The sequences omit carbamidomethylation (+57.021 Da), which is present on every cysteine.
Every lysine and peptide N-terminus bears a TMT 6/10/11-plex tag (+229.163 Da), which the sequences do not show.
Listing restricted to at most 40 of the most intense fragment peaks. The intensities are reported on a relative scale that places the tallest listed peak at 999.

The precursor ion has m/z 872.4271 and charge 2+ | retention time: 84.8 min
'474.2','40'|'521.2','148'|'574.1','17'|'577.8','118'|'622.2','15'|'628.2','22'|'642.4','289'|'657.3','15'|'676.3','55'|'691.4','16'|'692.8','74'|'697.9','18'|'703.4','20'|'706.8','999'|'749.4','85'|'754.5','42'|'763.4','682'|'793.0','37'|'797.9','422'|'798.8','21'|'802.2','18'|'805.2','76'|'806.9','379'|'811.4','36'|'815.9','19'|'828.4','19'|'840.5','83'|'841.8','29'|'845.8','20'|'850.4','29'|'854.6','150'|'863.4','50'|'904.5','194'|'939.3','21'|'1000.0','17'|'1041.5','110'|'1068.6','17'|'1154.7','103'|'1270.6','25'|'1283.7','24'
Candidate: EDSDEVHLEELSL
Est. probability: 99%
Also possible: none
Elemental formula: C71[13C]4H119N16[15N]O30
Calculated mass: 1742.8413 Da
Error: -1.0 ppm
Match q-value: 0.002
Neutral mass: 1742.840 Da
Specificity: one end was not made by the enzyme
Residues the ladder does not order: E1-D2, S3-D4
Fragment matches:
'474.2','40' (b2)|'521.2','148' (b7^2)|'574.1','17' (n/a)|'577.8','118' (b8^2)|'622.2','15' (n/a)|'628.2','22' (n/a)|'642.4','289' (b9^2)|'657.3','15' (n/a)|'676.3','55' (b4)|'691.4','16' (n/a)|'692.8','74' (n/a)|'697.9','18' (n/a)|'703.4','20' (y6)|'706.8','999' (b10^2)|'749.4','85' (n/a)|'754.5','42' (n/a)|'763.4','682' (b11^2)|'793.0','37' (n/a)|'797.9','422' (b12-H2O^2)|'798.8','21' (n/a)|'802.2','18' (n/a)|'805.2','76' (b5)|'806.9','379' (b12^2)|'811.4','36' (n/a)|'815.9','19' (n/a)|'828.4','19' (n/a)|'840.5','83' (y7)|'841.8','29' (n/a)|'845.8','20' (n/a)|'850.4','29' (n/a)|'854.6','150' (n/a)|'863.4','50' (parent-H2O^2)|'904.5','194' (b6)|'939.3','21' (n/a)|'1000.0','17' (n/a)|'1041.5','110' (b7)|'1068.6','17' (n/a)|'1154.7','103' (b8)|'1270.6','25' (y11)|'1283.7','24' (b9)

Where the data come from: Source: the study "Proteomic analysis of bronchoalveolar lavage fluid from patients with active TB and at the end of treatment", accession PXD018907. The biological material was derived from Homo sapiens. Sample details: material: bronchoalveolar lavage fluid supernatant; mixed groups: active TB pretreatment and end of treatment in one TMT set; extract: albumin and IgG depleted, C18 StageTip fractionated peptides; fraction: fraction 1. Digestion was done with trypsin. The instrument in this experiment was Orbitrap Fusion Lumos; ions were fragmented by CID. Expect fragment mass errors of up to 0.5 m/z.